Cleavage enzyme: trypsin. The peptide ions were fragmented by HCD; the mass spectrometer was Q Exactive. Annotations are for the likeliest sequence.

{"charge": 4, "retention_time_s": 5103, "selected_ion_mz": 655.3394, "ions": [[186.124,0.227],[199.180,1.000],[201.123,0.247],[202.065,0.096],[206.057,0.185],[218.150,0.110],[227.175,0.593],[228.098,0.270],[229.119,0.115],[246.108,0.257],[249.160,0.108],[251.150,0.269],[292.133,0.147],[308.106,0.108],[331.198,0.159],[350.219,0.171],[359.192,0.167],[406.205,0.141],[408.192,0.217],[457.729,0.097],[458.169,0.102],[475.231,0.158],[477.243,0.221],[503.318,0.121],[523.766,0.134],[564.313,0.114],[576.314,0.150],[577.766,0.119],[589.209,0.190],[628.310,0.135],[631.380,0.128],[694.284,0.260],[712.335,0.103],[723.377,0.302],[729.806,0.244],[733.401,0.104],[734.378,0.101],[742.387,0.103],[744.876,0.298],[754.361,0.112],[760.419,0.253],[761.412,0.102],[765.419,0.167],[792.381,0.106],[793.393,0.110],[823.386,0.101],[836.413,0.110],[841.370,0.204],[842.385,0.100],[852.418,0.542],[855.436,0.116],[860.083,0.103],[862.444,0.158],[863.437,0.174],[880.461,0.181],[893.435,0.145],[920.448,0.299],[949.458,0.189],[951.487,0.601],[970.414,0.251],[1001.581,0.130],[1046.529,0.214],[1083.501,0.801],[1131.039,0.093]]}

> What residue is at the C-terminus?
Lysine [K].

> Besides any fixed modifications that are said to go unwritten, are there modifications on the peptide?
Yes. Mods: carbamidomethylation on C15.

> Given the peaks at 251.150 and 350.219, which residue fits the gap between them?
Between the peaks lies a gap of 99.069, matching valine (V), for which the residue mass is 99.068.

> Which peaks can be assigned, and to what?
201.123 [y2-17], 218.150 [y2], 251.150 [b2], 350.219 [b3], 503.318 [y5], 628.310 [b5], 631.380 [y6], 723.377 [b6-18], 744.876 [b12^2+], 760.419 [y7], 855.436 [b7], 920.448 [y8]

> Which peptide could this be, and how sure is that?
IHVYDLNVNKYEPLC[Carbamidomethyl]EQSVVAK - 99%

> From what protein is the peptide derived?
Uncharacterized protein (NEMVEDRAFT_v1g190388, A7SJC7), residues 575 to 596.

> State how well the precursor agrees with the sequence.
Theoretical m/z 655.3375; mass error +2.8 ppm.

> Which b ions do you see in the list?
b2, b3, b5, b7 and b12.